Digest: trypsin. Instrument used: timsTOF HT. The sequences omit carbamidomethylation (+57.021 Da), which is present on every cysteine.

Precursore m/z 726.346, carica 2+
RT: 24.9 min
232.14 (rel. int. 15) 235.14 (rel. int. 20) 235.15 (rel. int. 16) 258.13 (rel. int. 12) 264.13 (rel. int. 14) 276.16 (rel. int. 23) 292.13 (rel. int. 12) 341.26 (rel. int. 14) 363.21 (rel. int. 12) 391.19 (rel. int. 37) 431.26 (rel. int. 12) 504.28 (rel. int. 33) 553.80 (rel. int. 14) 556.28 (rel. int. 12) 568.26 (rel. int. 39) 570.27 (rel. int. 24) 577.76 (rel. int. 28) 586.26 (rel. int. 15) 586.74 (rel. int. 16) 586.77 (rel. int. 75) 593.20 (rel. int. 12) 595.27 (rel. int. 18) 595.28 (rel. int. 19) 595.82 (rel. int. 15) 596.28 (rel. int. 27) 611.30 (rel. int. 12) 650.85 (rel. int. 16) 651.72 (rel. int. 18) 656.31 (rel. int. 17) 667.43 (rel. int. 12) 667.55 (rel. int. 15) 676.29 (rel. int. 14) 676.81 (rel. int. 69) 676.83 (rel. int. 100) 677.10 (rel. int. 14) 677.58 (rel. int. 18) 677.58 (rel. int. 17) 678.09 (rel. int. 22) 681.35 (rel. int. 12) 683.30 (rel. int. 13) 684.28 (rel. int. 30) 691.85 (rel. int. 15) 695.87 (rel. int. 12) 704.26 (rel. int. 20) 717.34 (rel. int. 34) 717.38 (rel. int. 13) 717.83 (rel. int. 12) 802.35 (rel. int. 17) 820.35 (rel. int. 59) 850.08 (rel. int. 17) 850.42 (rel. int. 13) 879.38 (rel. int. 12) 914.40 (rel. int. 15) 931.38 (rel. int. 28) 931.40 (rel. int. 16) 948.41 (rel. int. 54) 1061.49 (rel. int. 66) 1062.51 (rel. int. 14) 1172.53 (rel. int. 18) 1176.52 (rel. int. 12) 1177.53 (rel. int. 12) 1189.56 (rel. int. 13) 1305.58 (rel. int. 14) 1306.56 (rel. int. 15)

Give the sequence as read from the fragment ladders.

The precursor appears at m/z 726.346 with charge 2+; its neutral mass is 1450.677 Da.

y series, C-terminal end first, starting from the mass of water plus a proton (19.018):
y2 276.16: +257.14 = tentatively E + K, or R + T, order unknown
y4 568.26: +292.10 = tentatively E + Y, order unknown
y5 683.30: +115.04 = D
y6 820.35: +137.05 = H
y7 948.41: +128.06 = Q
y8 1061.49: +113.08 = L/I
y9 1189.56: +128.07 = Q
Mass difference, last y ion to MH+: 262.12 = tentatively V + Y, order unknown

Stepping through the b ions from the N-terminus, beginning from a proton (1.007):
b? 391.19: +390.18 = an unresolved gap
b? 504.28: +113.09 = L/I
b? 1176.52: +672.24 = an unresolved gap
b? 1305.58: +129.06 = E
Delta (MH+ - H2O - last b): 128.09 = K

Putting the steps together: [gap 262.12]QLQHD[gap 292.10]EK. This is not a full sequence. Each L may be isoleucine.

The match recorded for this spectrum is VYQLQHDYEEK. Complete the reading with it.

VY accounts for the 262.12 gap (calc. 262.132).
YE accounts for the 292.10 gap (calc. 292.106).
Its calculated mass is 1450.673 Da, and the precursor gives 1450.677.

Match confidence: 99%
Labelled peaks:
- 235.15: a2+
- 276.16: y2+
- 391.19: b3+
- 504.28: b4+
- 568.26: y4+
- 586.77: y9-NH3++
- 595.28: y9++
- 676.81: y10++
- 683.30: y5+
- 717.34: prec-H2O++
- 717.83: prec-NH3++
- 802.35: y6-H2O+
- 820.35: y6+
- 931.38: y7-NH3+
- 948.41: y7+
- 1061.49: y8+
- 1172.53: y9-NH3+
- 1176.52: b9+
- 1177.53: b9+ M+1
- 1189.56: y9+
- 1305.58: b10+